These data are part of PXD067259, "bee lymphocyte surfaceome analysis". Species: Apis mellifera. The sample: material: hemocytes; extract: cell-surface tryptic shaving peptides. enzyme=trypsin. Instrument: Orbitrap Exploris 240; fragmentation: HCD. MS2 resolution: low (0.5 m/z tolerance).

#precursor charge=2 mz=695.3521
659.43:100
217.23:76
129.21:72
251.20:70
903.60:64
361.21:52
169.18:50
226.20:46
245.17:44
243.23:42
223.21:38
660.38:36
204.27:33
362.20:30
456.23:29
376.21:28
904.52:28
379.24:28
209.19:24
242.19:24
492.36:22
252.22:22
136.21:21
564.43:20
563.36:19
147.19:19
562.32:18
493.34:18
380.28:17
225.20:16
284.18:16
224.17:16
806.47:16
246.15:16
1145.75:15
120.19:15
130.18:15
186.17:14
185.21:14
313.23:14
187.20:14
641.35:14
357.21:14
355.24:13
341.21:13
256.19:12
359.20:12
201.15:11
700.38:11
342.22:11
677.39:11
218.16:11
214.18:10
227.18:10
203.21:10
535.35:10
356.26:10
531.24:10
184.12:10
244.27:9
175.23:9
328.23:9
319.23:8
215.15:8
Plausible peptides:
1. IMNKPFPWGDGK, probability 99%
PTMs: none; Molecular formula: C65H96N16O16S; Theoretical neutral mass: 1388.6911 Da; Error: -1.0 ppm; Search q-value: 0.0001; Residues the ladder does not order: I1-M2
Identified fragments:
  659.43 y6
  217.23 a2
  129.21 y1-H2O
  903.60 y8
  245.17 b2
  660.38 y6 13C
  204.27 y2
  376.21 y4
  904.52 y8 13C
  147.19 y1
  562.32 y5
  806.47 y7
  1145.75 y10
  120.19 immonium F
  186.17 y2-H2O
  641.35 y6-H2O
  341.21 b3-H2O
  359.20 b3
  319.23 y3